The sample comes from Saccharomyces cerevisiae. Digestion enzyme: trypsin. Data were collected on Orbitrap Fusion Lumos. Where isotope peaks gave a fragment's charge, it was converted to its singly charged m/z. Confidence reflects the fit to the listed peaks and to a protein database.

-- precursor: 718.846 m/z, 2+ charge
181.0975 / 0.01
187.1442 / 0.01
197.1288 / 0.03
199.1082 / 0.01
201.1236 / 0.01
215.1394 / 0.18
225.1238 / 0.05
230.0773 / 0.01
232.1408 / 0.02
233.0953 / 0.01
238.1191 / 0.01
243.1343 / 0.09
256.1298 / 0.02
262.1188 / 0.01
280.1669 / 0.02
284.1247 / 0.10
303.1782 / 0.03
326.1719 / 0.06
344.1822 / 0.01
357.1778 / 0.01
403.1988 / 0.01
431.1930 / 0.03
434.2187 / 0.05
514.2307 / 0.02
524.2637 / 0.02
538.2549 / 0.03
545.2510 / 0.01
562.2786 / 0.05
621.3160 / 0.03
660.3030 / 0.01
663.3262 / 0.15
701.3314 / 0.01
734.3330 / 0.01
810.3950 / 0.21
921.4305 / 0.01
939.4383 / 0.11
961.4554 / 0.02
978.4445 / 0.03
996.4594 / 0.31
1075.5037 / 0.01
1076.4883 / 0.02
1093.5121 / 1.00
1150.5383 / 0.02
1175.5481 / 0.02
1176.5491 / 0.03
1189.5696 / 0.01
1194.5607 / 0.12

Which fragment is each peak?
[(181.10, "int. TP-H2O"), (199.11, "int. TP"), (215.14, "a2"), (225.12, "b2-H2O"), (232.14, "y2"), (238.12, "int. TPG-H2O"), (243.13, "b2"), (256.13, "int. TPG"), (284.12, "int. PGE"), (303.18, "y3"), (326.17, "b3-H2O"), (344.18, "b3"), (431.19, "int. PGEF"), (434.22, "y4"), (538.25, "y10-H2O++"), (545.25, "y5-NH3"), (562.28, "y5"), (660.30, "int. PGEFTQ"), (663.33, "y6"), (810.40, "y7"), (921.43, "y8-H2O"), (939.44, "y8"), (978.44, "y9-H2O"), (996.46, "y9"), (1075.50, "y10-H2O"), (1076.49, "y10-NH3"), (1093.51, "y10"), (1176.55, "y11-H2O"), (1194.56, "y11")]

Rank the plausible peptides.
ELTPGEFTQMAGR
How sure: confident, 99%

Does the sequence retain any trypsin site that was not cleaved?
The peptide contains none.